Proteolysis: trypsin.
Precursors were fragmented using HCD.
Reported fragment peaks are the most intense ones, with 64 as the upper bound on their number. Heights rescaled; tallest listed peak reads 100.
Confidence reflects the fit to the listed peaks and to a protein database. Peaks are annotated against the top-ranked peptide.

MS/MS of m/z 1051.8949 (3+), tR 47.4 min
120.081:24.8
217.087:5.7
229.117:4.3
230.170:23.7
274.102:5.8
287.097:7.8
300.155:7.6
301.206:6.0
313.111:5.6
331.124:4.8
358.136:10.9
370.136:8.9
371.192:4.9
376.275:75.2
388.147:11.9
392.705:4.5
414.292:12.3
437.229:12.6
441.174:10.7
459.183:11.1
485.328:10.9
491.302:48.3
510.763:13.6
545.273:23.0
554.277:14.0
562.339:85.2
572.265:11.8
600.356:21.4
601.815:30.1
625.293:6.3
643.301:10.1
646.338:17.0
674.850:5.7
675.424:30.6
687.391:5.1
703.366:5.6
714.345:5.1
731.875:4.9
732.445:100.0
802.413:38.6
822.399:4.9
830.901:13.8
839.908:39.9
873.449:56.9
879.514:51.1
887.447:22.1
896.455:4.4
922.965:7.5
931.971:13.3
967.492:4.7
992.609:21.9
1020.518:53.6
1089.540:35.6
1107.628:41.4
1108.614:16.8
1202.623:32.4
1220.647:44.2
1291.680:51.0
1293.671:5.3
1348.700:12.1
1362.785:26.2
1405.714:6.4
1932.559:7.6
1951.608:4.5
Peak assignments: 120.081 imm(F) | 229.117 internal ID | 230.170 tag ion | 274.102 internal ADS | 287.097 internal GGGD | 300.155 internal IAD | 301.206 b1 | 331.124 internal GGDT | 371.192 internal AAID | 376.275 y1 | 414.292 b2 | 485.328 b3 | 491.302 y2 | 562.339 y3 | 600.356 b4 | 675.424 y4 | 687.391 b5 | 732.445 y5 | 802.413 b6 | 873.449 b7 | 879.514 y6 | 1020.518 b8 | 1089.540 b9-H2O | 1107.628 y8 | 1202.623 b10-H2O | 1220.647 b10 | 1291.680 b11 | 1348.700 b12 | 1362.785 y11 | 1405.714 b13
First choice: [TMT6plex]-AIADSDAFSIAGGGDTLAAIDLFGIADK[TMT6plex] - 90%
PTMs: a TMT 6/10/11-plex tag on the N-terminus and a TMT 6/10/11-plex tag on K28; Formula: C135[13C]8H227N31[15N]2O46; Monoisotopic mass: 3152.6647 Da; Cleavages seen: 20 of 27; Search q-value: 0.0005